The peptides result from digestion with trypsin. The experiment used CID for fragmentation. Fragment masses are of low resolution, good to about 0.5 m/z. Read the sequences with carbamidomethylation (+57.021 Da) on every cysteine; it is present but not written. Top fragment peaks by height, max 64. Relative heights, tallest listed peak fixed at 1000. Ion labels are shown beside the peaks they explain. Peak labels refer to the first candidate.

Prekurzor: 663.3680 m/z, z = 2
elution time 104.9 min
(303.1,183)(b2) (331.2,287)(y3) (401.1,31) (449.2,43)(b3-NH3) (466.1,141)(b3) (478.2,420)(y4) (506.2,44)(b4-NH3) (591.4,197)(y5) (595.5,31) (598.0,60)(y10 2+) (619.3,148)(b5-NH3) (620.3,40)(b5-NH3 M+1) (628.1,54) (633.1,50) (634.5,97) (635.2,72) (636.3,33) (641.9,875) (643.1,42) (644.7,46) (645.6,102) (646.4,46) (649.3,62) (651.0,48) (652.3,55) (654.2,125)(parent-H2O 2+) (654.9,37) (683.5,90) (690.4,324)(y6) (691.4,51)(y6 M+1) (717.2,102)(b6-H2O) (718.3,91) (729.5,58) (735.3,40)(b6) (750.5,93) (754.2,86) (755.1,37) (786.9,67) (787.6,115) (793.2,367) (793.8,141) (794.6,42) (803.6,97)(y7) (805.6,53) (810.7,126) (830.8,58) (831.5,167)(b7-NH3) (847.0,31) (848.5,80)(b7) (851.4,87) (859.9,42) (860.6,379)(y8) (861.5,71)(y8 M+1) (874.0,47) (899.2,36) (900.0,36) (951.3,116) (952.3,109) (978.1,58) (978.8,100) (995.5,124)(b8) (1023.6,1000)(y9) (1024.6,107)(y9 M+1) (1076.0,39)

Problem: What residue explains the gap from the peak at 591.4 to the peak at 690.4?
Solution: Gap of 99.0 observed, consistent with residue mass 99.1 for valine (V).

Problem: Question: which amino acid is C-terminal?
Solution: It is lysine (K).

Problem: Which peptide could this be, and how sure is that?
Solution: MK[Carbamyl]YGIVLFPSK (85%)

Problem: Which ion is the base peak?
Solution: Ion y9 is the peak at m/z 1023.6: the last 9 residues (YGIVLFPSK), charge 1+.

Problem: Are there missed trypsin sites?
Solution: None present.

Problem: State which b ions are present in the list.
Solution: b2, b3, b6, b7 and b8.